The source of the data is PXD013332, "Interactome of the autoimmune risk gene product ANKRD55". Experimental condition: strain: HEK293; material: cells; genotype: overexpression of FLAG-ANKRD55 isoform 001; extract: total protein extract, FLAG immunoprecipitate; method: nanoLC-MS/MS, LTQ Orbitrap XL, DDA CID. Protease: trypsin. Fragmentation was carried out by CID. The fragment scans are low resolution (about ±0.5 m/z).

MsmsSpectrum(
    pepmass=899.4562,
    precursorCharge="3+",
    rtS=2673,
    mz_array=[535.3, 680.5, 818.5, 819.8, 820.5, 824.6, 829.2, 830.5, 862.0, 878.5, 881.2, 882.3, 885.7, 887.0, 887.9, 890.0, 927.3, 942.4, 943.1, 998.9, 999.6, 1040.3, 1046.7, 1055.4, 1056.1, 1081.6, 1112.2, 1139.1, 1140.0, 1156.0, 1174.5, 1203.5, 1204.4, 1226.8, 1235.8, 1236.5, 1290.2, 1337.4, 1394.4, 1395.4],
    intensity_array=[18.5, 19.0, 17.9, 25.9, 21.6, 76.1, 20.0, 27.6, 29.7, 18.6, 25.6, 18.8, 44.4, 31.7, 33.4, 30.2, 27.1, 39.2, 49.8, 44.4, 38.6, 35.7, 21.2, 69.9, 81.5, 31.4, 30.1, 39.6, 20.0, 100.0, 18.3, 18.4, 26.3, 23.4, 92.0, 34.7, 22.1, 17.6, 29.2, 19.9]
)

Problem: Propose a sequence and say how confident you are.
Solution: ILC[+57.0215]SIILSHHQGPSIINYDDESGK (prob. 90%)

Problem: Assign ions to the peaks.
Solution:
y5: 535.3
b12(2+): 680.5
b15-H2O(2+): 819.8
b15(2+): 829.2
y15(2+): 830.5
y23(3+): 862.0
b16(2+): 885.7
y8: 927.3
y17(2+) or b17(2+): 942.4
y18(2+): 998.9
y9: 1040.3
y19-H2O(2+): 1046.7
y19(2+): 1055.4
b19(2+): 1081.6
y20(2+): 1112.2
b20(2+): 1139.1
y21(2+): 1156.0
b10: 1174.5
b21(2+): 1203.5
y22(2+): 1235.8
y12: 1337.4
y13: 1394.4
y13 isotope: 1395.4

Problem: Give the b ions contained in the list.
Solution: b10, b12, b15, b16, b19, b20 and b21.